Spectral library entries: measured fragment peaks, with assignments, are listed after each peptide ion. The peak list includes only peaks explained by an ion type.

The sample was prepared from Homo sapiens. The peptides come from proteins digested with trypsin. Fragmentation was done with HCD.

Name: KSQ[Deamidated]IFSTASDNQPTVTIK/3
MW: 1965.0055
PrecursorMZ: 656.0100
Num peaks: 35
120.081 13 F immonium
129.102 9 y1-H2O
130.086 6 y1-NH3
147.113 11 y1
199.107 4 b2-NH3
215.139 5 TI internal
243.134 5 Q[Deamidated]I internal
260.197 6 y2
317.109 2 SDN internal
329.711 12 y6²⁺
330.164 5 SQ[Deamidated]I internal
361.244 20 y3
384.734 4 y7-H2O²⁺
399.224 8 PTVT internal
458.264 9 b4
460.308 7 y4
561.361 6 y5
590.780 4 b11²⁺
605.328 13 b5
640.403 6 y6-H2O
658.413 100 y6
674.355 4 b6-H2O
692.358 6 b6
769.446 11 y7-NH3
775.398 12 b7-H2O
793.410 10 b7
864.449 12 b8
900.515 6 y8
951.473 4 b9
1015.542 4 y9
1048.492 4 b10-H2O
1066.507 13 b10
1085.548 4 y10-NH3
1102.573 5 y10
1180.547 6 b11
Conf.: very strong, 99%